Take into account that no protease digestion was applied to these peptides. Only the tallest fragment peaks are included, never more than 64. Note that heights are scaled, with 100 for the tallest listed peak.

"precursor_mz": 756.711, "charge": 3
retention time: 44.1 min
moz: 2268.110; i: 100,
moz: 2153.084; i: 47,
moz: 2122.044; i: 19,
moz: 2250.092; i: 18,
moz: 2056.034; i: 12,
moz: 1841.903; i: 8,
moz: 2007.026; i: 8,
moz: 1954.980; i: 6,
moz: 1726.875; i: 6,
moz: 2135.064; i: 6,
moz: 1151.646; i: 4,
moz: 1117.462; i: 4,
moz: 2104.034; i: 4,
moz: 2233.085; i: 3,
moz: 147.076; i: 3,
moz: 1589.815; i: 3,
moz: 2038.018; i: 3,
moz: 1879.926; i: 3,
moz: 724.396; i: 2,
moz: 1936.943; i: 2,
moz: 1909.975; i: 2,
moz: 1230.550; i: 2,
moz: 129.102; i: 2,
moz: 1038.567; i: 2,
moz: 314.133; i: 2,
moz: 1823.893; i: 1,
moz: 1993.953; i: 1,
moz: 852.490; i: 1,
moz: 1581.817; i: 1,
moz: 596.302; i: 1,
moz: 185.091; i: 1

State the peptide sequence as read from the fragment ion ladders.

The 3+ precursor ion, m/z 756.711, has neutral mass 2267.111 Da.

y ions in order from the C-terminus, measured from water plus a proton (19.018):
y1 147.076: +128.058 = Q
y(n) 596.302: +449.226 = a gap that this step does not resolve
y(n) 724.396: +128.094 = K
y(n) 852.490: +128.094 = K
y(n) 1038.567: +186.077 = W
y(n) 1151.646: +113.079 = L/I
y(n) 1589.815: +438.169 = a gap that this step does not resolve
y(n) 1726.875: +137.060 = H
y(n) 1841.903: +115.028 = D
y(n) 1954.980: +113.077 = L/I
y(n) 2056.034: +101.054 = T
y(n) 2153.084: +97.050 = P
From the last y ion to the intact peptide (MH+): 115.03 = D

The b series is read from the N-terminus and starts from a proton (1.007):
b(n) 314.133: +313.126 = a gap that this step does not resolve
b(n) 1117.462: +803.329 = a gap that this step does not resolve
b(n) 1230.550: +113.088 = L/I
b(n) 1936.943: +706.393 = a gap that this step does not resolve
b(n) 1993.953: +57.010 = G
b(n) 2122.044: +128.091 = K
Final b -> MH+ less water: 128.06 = Q

b 1936.943 plus y 596.302 differs from the neutral mass plus two protons by 264.12 = a mass that would fit T + Y

Putting the steps together: DPTLDH[438.169]LWKK[264.12]GKQ. This is not a full sequence. Read L as L or I.

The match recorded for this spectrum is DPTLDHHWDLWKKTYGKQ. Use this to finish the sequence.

HWD accounts for the 438.169 gap (calc. 438.165).
TY accounts for the 264.12 gap (calc. 264.111).
The peptide's calculated mass is 2267.112 Da.

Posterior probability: 99%
Peak annotations: 147.08 -> y1+ +Q, 596.30 -> y5+, 724.40 -> y6+ +K, 852.49 -> y7+ +K, 1038.57 -> y8+ +W, 1151.65 -> y9+ +L, 1589.82 -> y12+ +HWD, 1726.88 -> y13+ +H, 1841.90 -> y14+ +D, 1954.98 -> y15+ +L, 2056.03 -> y16+ +T, 2153.08 -> y17+ +P, 314.13 -> b3+ +DPT, 1117.46 -> b9+, 1230.55 -> b10+ +L, 1936.94 -> b15+, 1993.95 -> b16+ +G, 2122.04 -> b17+ +K, 1823.89 -> y14-H2O+, 2038.02 -> y16-H2O+, 2135.06 -> y17-H2O+, 2104.03 -> b17-H2O+, 185.09 -> a2+, 2268.11 -> parent+